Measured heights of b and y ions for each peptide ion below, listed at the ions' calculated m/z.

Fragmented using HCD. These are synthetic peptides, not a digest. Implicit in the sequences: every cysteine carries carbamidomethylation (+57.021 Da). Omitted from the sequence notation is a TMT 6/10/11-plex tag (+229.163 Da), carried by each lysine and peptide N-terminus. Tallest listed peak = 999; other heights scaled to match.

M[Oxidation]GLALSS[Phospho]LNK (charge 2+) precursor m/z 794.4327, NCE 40
376.276 : 999 "y1"
490.319 : 420 "y2"
603.403 : 310 "y3"
547.311 : 160 "b3"
618.348 : 150 "b4"
434.227 : 130 "b2"
377.206 : 120 "b1"
731.432 : 80 "b5"

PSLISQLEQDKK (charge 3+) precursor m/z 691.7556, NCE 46
527.339 : 999 "b3"
414.255 : 819 "b2"
640.423 : 509 "b4"
376.276 : 500 "y1"
733.534 : 390 "y2"
367.270 : 320 "y2^2"
855.514 : 280 "b6"
727.455 : 270 "b5"
968.598 : 120 "b7"
848.561 : 110 "y3"
1097.640 : 100 "b8"
1105.662 : 100 "y5"
976.619 : 80 "y4"
1340.726 : 80 "b10"
1433.836 : 80 "y8"
1218.746 : 70 "y6"
488.813 : 60 "y4^2"
327.223 : 50 "b1"
717.422 : 50 "y8^2"
1225.699 : 50 "b9"
553.335 : 30 "y5^2"
424.784 : 20 "y3^2"
609.877 : 20 "y6^2"
773.964 : 20 "y9^2"
1346.804 : 20 "y7"
1546.921 : 20 "y9"
673.906 : 10 "y7^2"

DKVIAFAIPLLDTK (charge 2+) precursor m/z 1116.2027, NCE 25
915.571 : 999 "y6"
944.108 : 879 "y13^2"
477.323 : 829 "y2"
1316.834 : 789 "b8"
1203.750 : 300 "b7"
914.608 : 280 "b4"
1132.713 : 220 "b6"
376.276 : 180 "y1"
801.523 : 170 "b3"
1099.692 : 170 "y8"
592.350 : 140 "y3"
878.045 : 110 "b12^2"
985.645 : 110 "b5"
658.921 : 90 "b8^2"
1246.761 : 90 "y9"
1430.882 : 80 "y11"
345.197 : 70 "b1"

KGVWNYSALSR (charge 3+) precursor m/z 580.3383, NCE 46
522.324 : 999 "b5^2"
175.119 : 869 "y1"
372.263 : 539 "b3^2"
322.728 : 500 "b2^2"
465.302 : 310 "b4^2"
533.304 : 280 "y5"
810.410 : 260 "y7"
696.367 : 230 "y6"
603.855 : 220 "b6^2"
262.151 : 190 "y2"
446.272 : 190 "y4"
996.490 : 190 "y8"
294.218 : 170 "b1^2"
647.371 : 170 "b7^2"
644.450 : 160 "b2"
587.428 : 150 "b1"
743.518 : 140 "b3"
1152.580 : 130 "y10"
375.235 : 110 "y3"
1043.640 : 90 "b5"
1095.558 : 40 "y9"
682.890 : 30 "b8^2"